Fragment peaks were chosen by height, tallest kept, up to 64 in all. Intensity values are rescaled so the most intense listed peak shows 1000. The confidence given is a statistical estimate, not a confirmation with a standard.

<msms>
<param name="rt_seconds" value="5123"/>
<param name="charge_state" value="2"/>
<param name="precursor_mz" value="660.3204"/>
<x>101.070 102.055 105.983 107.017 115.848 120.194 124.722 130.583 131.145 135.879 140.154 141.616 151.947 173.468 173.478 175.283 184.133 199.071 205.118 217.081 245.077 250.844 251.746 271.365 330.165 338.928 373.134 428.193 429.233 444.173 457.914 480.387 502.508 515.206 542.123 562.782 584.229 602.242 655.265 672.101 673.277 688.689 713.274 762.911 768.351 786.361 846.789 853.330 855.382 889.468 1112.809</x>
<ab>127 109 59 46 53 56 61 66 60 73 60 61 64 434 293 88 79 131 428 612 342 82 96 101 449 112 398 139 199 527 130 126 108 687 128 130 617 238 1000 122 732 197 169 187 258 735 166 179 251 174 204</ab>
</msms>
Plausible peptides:
1. DEQAASAISELVS (confident, 99%)
Mods: none | Chemical formula: C54H90N14O24 | Calculated mass: 1318.6252 Da | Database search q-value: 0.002 | From protein: Ragulator complex protein LAMTOR4 (LAMTOR4, Q0VGL1) | Position in protein: 36-48
Fragment ions:
| m/z | ion |
|---|---|
| 205.118 | y2 |
| 245.077 | b2 |
| 373.134 | b3 |
| 444.173 | b4 |
| 515.206 | b5 |
| 602.242 | b6 |
| 673.277 | b7 |
| 786.361 | b8 |
| 429.233 | y4-H2O |
| 584.229 | b6-H2O |
| 655.265 | b7-H2O |
| 768.351 | b8-H2O |
| 855.382 | b9-H2O |
| 217.081 | a2 |
| 330.165 | ISE internal |
| 101.070 | imm. Q |
| 102.055 | imm. E |

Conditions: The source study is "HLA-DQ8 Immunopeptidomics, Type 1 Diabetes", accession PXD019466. The material is from Homo sapiens. Peptides presented by HLA-DQ8 were immunopurified from one EBV-transformed B lymphoblastoid cell line to identify linear, spliced and modified peptides. The design is a single sample split into HPLC fractions, with no comparison between conditions. Sample preparation did not include digestion with a protease. What were the spectra measured on? Orbitrap Fusion.